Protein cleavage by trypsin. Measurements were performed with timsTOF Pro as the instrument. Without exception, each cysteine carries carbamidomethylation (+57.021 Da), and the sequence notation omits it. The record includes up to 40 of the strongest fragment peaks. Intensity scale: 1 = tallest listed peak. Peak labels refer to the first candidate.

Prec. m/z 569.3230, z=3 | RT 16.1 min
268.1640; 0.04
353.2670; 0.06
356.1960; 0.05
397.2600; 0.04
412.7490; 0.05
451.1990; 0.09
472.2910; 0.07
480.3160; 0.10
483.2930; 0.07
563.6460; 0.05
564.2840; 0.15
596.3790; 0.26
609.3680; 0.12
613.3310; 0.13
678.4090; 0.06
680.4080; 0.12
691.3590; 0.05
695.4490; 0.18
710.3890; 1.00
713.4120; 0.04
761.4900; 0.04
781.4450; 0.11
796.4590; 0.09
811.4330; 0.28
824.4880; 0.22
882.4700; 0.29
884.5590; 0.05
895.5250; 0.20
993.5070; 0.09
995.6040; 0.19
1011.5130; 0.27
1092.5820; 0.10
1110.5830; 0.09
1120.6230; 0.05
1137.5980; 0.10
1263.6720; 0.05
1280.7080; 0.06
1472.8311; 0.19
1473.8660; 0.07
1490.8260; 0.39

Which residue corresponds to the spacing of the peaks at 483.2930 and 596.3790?
Observed difference: 113.0860. Matching residue: leucine or isoleucine (L/I). Residue mass: 113.0841.

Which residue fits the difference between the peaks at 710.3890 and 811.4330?
It works out to 101.0440, which fits threonine (T) (residue mass 101.0477).

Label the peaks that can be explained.
268.1640 (PIG internal), 397.2600 (y3), 412.7490 (b8++), 480.3160 (PIGIV internal), 483.2930 (b5), 563.6460 (precursor-NH3+++), 596.3790 (b6), 613.3310 (y5), 695.4490 (b7), 710.3890 (y6), 811.4330 (y7), 824.4880 (b8), 882.4700 (y8), 895.5250 (b9), 993.5070 (y9-H2O), 1011.5130 (y9), 1092.5820 (y10-H2O), 1110.5830 (y10), 1263.6720 (y12-NH3), 1472.8311 (y14-H2O), 1490.8260 (y14)

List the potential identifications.
SKPIGIVEATPDTHIK
Confidence: 99%

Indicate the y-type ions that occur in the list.
y3, y5, y6, y7, y8, y9, y10 and y14.

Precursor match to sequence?
Theoretical m/z 569.3210; mass error +3.6 ppm.

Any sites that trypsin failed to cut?
There are none.

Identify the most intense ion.
Assignment for m/z 710.3890: y6, i.e. the last 6 residues (PDTHIK), charge 1+.